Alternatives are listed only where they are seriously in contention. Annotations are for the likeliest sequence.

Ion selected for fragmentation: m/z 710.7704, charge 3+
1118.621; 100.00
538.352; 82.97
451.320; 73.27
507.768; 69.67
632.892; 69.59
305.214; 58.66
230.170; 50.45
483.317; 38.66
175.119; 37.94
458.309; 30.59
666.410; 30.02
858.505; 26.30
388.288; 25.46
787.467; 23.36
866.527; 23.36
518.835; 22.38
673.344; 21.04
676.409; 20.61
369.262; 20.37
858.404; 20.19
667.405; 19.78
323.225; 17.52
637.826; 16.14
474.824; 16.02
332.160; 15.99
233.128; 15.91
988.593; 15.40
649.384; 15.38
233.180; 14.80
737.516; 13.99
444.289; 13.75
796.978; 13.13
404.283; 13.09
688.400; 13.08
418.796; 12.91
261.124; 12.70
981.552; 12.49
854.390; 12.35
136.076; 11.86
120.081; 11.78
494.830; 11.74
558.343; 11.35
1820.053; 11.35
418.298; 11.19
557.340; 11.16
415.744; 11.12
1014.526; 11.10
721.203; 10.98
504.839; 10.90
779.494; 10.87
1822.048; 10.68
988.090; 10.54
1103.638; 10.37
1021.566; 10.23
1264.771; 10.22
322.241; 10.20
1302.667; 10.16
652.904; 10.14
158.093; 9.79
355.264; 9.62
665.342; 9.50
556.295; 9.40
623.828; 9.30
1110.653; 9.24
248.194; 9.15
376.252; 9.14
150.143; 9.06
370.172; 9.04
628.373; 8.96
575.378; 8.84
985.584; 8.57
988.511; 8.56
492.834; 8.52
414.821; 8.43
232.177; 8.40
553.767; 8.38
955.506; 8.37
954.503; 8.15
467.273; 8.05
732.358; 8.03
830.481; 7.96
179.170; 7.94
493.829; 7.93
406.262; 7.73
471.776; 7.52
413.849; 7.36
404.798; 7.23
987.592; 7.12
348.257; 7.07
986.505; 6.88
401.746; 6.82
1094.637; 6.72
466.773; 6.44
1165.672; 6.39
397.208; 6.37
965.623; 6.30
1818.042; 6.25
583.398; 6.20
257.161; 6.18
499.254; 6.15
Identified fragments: 305.21: cleaved tag, 369.26: b1(2+), 418.80: b2(2+), 451.32: y1, 483.32: b3(2+), 518.84: b4(2+), 538.35: y2, 575.38: b5(2+), 632.89: b6(2+), 649.38: y3-NH3, 666.41: y3, 667.41: b7-H2O(2+), 676.41: b7(2+), 737.52: b1, 779.49: y4, 796.98: b9(2+), 866.53: y5, 965.62: b3, 981.55: y6, 1094.64: y7, 1165.67: y8, 1264.77: b6
Matches:
1) (+304.21)-K(+304.21)VEALDSLQSK(+304.21), probability 99%
PTMs: a TMTpro tag on the N-terminus, a TMTpro tag on K1 and a TMTpro tag on K11; Calculated monoisotopic mass: 2129.2878 Da; Intensity explained: 35%; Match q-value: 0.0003

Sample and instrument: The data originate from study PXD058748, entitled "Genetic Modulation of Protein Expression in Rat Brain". The sample was obtained from Rattus norvegicus. Sample details: material: whole brain. The protease here was trypsin. The mass spectrometer used was Orbitrap Fusion, with HCD as the fragmentation method.